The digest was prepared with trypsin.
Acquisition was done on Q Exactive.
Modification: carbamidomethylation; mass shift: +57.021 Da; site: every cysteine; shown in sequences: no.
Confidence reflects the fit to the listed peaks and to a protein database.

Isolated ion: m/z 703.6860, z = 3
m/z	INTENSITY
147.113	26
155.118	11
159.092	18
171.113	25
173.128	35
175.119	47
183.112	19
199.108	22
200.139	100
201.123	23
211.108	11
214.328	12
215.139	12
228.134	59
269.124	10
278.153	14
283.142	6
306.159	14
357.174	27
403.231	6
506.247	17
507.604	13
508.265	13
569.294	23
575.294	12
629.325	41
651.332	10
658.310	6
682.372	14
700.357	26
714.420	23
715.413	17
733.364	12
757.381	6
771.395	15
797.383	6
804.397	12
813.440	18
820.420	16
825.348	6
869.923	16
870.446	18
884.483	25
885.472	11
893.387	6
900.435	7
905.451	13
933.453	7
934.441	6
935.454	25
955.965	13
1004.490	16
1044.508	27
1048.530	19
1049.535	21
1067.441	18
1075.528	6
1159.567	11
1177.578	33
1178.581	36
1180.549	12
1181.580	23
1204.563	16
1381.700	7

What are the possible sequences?
TPTAGAQTSLHCALAPEVER
Posterior probability: 99%
Lower-ranked matches: nothing close

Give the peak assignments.
a2 = 171.113; y1 = 175.119; b2 = 199.108; y5-H2O++ = 306.159; y3 = 403.231; y5 = 629.325; y6 = 700.357; y13-NH3++ = 733.364; b9-H2O = 797.383; y7 = 813.440; y16++ = 869.923; y8 = 884.483; y17++ = 905.451; y18++ = 955.965; y19++ = 1004.490; y9 = 1044.508; y10 = 1181.580; y12 = 1381.700

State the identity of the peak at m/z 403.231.
At m/z 403.231: y3, corresponding to the last 3 residues (VER), charge 1+.

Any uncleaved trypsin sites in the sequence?
Missed cleavages: none.